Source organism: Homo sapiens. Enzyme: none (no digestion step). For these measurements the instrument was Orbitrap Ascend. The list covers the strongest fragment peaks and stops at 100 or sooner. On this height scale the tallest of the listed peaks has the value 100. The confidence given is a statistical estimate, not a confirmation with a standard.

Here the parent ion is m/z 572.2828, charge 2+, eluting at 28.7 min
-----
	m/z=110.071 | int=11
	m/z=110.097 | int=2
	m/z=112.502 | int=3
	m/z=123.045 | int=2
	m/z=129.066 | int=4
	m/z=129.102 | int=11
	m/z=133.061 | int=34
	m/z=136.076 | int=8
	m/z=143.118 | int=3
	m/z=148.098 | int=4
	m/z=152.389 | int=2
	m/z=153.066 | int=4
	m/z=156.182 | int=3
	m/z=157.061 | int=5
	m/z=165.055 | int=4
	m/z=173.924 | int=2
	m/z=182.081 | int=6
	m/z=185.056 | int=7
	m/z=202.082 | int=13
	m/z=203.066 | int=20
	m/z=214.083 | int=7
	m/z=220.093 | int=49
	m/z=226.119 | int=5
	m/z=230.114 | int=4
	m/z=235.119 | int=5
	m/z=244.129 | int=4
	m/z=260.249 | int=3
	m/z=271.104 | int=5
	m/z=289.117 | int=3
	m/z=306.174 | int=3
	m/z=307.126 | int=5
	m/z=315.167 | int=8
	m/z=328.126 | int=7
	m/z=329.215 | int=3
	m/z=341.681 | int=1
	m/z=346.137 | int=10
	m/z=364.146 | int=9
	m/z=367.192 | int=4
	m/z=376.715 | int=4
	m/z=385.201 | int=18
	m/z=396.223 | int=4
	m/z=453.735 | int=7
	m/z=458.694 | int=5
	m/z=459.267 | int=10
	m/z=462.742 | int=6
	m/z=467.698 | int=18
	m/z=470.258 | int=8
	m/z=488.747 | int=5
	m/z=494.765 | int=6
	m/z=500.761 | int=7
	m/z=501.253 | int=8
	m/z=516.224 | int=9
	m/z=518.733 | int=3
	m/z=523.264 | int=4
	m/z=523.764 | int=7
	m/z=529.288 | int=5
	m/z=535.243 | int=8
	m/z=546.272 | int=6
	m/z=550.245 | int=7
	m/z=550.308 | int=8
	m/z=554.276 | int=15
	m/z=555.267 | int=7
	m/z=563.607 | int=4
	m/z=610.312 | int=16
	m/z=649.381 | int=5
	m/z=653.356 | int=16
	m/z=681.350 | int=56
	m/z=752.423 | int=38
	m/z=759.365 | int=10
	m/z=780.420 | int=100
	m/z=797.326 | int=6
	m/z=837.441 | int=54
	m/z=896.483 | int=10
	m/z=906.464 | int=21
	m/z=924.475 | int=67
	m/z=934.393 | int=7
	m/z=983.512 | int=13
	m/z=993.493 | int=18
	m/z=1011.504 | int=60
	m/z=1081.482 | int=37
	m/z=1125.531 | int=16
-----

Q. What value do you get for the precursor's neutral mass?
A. That works out to 1142.551 Da: (m/z − 1.00728) × 2.

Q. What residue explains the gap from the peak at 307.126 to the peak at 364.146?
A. Observed 57.020, residue mass 57.021, matched to glycine (G).

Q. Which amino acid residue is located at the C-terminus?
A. Residue: asparagine (N).

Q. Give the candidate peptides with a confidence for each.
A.
#1 MPRPQAVGSSN: high, 99%

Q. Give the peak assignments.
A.
133.06 → y(1)
220.09 → y(2)
307.13 → y(3)
364.15 → y(4)
759.37 → y(8)
385.20 → b(3)
610.31 → b(5)
681.35 → b(6)
780.42 → b(7)
837.44 → b(8)
924.48 → b(9)
462.74 → b(9)++
1011.50 → b(10)
202.08 → y(2)-H2O
203.07 → y(2)-NH3
289.12 → y(3)-H2O
346.14 → y(4)-H2O
367.19 → b(3)-H2O
906.46 → b(9)-H2O
453.74 → b(9)-H2O++
993.49 → b(10)-H2O
653.36 → a(6)
752.42 → a(7)
896.48 → a(9)
983.51 → a(10)
226.12 → internal PQ
244.13 → internal VGS
315.17 → internal AVGS
396.22 → internal PQAV
550.31 → internal PRPQA
649.38 → internal PRPQAV

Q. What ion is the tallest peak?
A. Assignment for m/z 780.420: b(7), i.e. the first 7 residues (MPRPQAV), charge 1+.

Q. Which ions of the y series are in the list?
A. y1, y2, y3, y4 and y8.

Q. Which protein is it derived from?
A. BRISC complex subunit Abraxas 2 (ABRAXAS2, Q15018), residues 331 to 341.